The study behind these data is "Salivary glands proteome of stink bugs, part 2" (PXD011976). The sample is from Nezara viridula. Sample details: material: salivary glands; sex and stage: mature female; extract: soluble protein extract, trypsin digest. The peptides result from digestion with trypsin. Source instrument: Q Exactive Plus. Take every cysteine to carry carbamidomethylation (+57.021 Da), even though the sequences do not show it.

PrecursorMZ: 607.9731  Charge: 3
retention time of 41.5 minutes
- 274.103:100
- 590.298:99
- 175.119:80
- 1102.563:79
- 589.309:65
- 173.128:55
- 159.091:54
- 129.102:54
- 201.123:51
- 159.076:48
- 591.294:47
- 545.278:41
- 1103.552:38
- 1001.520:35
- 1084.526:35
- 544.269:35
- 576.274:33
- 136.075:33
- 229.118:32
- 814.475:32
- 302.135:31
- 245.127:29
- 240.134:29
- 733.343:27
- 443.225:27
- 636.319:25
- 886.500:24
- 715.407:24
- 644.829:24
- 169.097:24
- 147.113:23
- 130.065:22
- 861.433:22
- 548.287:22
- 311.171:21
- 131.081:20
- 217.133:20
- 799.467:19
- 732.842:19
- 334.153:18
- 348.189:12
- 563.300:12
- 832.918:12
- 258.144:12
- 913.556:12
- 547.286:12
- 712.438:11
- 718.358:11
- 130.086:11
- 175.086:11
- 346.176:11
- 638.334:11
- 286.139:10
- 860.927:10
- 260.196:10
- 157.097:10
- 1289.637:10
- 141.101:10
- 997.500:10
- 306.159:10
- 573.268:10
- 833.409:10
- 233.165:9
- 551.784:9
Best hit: TGDLFWTDSSTTHLLK, 0.99
PTMs: none | Calculated mass: 1820.8945 Da | Backbone bonds with an ion: 12 of 15 | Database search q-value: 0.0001 | Taxon: Nezara viridula | Order taken from the database: T11-L14
Peaks accounted for:
147.11	y1 +K
260.20	y2 +L
712.44	y6
799.47	y7 +S
886.50	y8 +S
1001.52	y9 +D
1102.56	y10 +T
551.78	y10++
644.83	y11++ +W
718.36	y12++ +F
860.93	y15++ +GDL
159.08	b2 +TG
274.10	b3 +D
129.10	y1-H2O
130.09	y1-NH3
636.32	y11-NH3++
131.08	a2
286.14	internal GDL
548.29	internal LFWT
159.09	W immonium